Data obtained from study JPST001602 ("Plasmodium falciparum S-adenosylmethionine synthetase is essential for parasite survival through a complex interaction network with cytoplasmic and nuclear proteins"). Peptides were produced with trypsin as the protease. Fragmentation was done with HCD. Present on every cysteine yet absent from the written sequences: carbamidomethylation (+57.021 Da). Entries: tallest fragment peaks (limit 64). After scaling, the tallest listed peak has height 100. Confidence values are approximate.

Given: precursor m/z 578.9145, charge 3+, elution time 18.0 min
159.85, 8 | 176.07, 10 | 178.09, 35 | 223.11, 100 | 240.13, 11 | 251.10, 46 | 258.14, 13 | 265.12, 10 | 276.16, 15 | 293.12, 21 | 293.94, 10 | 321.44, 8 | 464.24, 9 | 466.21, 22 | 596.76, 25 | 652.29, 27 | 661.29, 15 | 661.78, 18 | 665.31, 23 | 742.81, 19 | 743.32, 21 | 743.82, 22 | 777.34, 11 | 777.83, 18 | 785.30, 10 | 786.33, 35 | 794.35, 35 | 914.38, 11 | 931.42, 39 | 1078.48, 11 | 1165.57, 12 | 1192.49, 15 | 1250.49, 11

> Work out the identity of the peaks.
276.16 y2 +EK
464.24 y4 +ST
665.31 y6 +NS
794.35 y7 +E
931.42 y8 +H
466.21 y8++
1078.48 y9 +F
596.76 y10++ +N
661.29 y11++ +E
742.81 y12++ +Y
786.33 y13++ +S
251.10 b2 +YS
258.14 y2-H2O
777.34 y7-NH3
914.38 y8-NH3
652.29 y11-H2O++
777.83 y13-NH3++
223.11 a2
265.12 int YE-CO
293.12 int YE

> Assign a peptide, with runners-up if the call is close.
YSYENFHENSSTEK - confident

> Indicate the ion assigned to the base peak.
The m/z 223.11 peak is a2, meaning the first 2 residues (YS), charge 1+, minus CO.

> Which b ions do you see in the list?
b2.

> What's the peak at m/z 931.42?
m/z 931.42 is due to y8, that is, the last 8 residues (HENSSTEK), charge 1+.

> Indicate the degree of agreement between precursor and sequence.
By calculation the m/z is 578.9129, which means an error of +2.7 ppm.